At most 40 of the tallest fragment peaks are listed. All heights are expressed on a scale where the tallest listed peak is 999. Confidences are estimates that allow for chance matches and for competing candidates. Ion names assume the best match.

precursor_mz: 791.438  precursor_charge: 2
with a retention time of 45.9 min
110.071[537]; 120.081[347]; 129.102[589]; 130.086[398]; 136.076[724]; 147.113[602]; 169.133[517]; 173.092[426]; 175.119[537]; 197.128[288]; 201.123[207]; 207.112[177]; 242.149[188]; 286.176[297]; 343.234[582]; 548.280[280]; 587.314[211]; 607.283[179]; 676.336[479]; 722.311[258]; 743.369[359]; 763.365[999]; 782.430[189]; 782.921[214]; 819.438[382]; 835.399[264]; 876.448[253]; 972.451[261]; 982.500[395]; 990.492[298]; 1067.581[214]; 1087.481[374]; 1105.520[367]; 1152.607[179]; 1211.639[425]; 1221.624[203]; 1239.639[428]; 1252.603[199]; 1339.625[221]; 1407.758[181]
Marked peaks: y1+ +K = 147.113; y3+ +PV = 343.234; b7+ = 819.438; b8+ +Y = 982.500; b10+ +LG = 1152.607; b11+ +S = 1239.639; y1-H2O+ = 129.102; y1-NH3+ = 130.086; y13-H2O+ = 1407.758; b11-H2O+ = 1221.624; a11+ = 1211.639; precursor-H2O++ = 782.430; precursor-NH3++ = 782.921; Y immonium = 136.076
Matches:
* RLESGYLYLGSPVK (0.90)
Formula: C73H116N18O21; Intensity explained: 39%; Bonds covered: 5 of 13; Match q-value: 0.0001; Residues whose order the peaks leave open: R1-L7, L9-G10, P12-V13

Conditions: The origin of the sample is Escherichia coli. The digestion used trypsin. The mass spectrometer used was Q Exactive, with HCD as the fragmentation method.